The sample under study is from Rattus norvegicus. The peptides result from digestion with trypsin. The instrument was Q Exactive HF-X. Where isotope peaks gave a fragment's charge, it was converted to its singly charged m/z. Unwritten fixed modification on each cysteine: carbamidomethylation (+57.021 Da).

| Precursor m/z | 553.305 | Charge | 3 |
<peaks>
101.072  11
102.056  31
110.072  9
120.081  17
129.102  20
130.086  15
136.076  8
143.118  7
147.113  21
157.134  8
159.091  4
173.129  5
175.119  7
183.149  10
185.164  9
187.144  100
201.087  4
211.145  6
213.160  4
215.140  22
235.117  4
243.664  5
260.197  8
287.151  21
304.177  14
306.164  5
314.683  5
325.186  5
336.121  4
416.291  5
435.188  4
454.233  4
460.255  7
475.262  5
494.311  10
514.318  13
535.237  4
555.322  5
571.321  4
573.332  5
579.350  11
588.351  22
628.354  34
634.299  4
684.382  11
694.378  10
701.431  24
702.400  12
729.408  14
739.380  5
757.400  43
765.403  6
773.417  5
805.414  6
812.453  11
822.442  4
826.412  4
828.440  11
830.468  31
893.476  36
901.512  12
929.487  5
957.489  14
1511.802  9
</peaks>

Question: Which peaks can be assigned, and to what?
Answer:
102.06 E immonium
120.08 F immonium
129.10 y1-H2O
130.09 y1-NH3
147.11 y1
183.15 internal PL-CO
201.09 internal EA
211.15 internal PL
287.15 b2-NH3
304.18 b2
314.68 b5 2+
325.19 internal PLN
454.23 internal PLNE
475.26 y4
514.32 b4
571.32 y5-NH3
588.35 y5
628.35 b5
701.43 y6
729.41 a6
739.38 b6-H2O
757.40 b6
812.45 y7-H2O
828.44 b7
830.47 y7
901.51 y8
929.49 a8
957.49 b8
1511.80 b13

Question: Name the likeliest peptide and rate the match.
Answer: FRPLNEAEILRGDK
P(correct): 0.99
Next best: none found